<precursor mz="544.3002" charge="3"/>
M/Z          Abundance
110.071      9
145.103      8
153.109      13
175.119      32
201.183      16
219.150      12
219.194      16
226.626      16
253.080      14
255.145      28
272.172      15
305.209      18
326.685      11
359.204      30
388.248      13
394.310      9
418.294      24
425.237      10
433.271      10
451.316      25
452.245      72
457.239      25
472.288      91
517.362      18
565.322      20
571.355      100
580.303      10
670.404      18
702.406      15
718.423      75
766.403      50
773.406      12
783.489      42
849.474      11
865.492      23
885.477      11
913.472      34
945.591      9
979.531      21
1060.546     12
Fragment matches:
mz,ion
175.119,y1 +R
272.172,y2 +P
359.204,y3 +S
472.288,y4 +L
571.355,y5 +V
718.423,y6 +F
865.492,y7 +F
979.531,y8 +N
452.245,b1 +(itraq8)-M(ox)
565.322,b2 +I
766.403,b4 +SN
913.472,b5 +F
1060.546,b6 +F
255.145,y2-NH3
702.406,b4-CH4SO
849.474,b5-CH4SO
885.477,a5
Best candidate: (itraq8)-M(ox)ISNFFVLSPR
Assignment confidence: confident
Elemental formula: C68[13C]7H119N18[15N]O19S
Calculated monoisotopic mass: 1629.8856 Da
Intensity explained: 64%
Backbone bonds with an ion: 10 of 10
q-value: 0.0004
Taxon: Phaeodactylum tricornutum
Precursor neutral mass: 1629.879 Da
Order taken from the database: none

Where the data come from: Sample source (organism): Phaeodactylum tricornutum. Conditions of this sample: material: cells. Digested with trypsin. Acquisition was done on LTQ Orbitrap Velos.